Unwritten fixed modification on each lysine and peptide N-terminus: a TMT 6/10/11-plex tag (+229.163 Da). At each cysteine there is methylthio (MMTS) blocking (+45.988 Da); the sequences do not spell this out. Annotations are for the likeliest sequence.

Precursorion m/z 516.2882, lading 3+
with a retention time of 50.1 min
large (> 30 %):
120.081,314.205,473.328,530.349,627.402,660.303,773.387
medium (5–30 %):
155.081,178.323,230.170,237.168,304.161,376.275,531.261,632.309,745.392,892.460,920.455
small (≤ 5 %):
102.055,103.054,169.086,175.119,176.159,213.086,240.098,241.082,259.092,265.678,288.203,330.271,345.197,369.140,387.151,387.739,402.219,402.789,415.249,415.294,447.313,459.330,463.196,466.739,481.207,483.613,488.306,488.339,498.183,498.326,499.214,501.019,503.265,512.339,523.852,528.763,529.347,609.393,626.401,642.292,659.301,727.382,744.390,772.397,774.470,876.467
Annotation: 376.28 y1 +K, 473.33 y2 +P, 237.17 y2++, 530.35 y3 +G, 265.68 y3++, 627.40 y4 +P, 314.21 y4++, 774.47 y5 +F, 387.74 y5++, 345.20 b1 +N[+0.9840], 402.22 b2 +G, 531.26 b3 +E, 660.30 b4 +E, 773.39 b5 +I, 920.46 b6 +F, 512.34 y3-H2O, 609.39 y4-H2O, 642.29 b4-H2O, 503.27 a3, 632.31 a4, 745.39 a5, 892.46 a6, 155.08 internal PG, 241.08 internal EE-H2O, 259.09 internal EE, 102.06 imm E, 120.08 imm F, 230.17 intact tag
First choice: N[+0.9840]GEEIFPGPK, 99%
Modified residues: deamidation on N1 | Elemental formula: C65[13C]8H113N13[15N]2O21 | Calculated monoisotopic mass: 1545.8445 Da | Precursor error: -1.1 ppm | Explained intensity: 87% | Source protein: Myosin-binding protein C, slow-type (Mybpc1, A0A571BEN1) | Protein positions: 364-373 | Taxon: Mus musculus | Observed mass: 1545.843 Da

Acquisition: Sample source (organism): Mus musculus. Sample conditions: strain: C57BL/6J; material: quadriceps muscle; extract: TiO2 phosphopeptide enrichment (acetyl-lysine flow-through); sex: female; mixed groups: young, aged, aged + Corylin, pooled reference. Digestion protease: trypsin. Instrument: Orbitrap Fusion Lumos.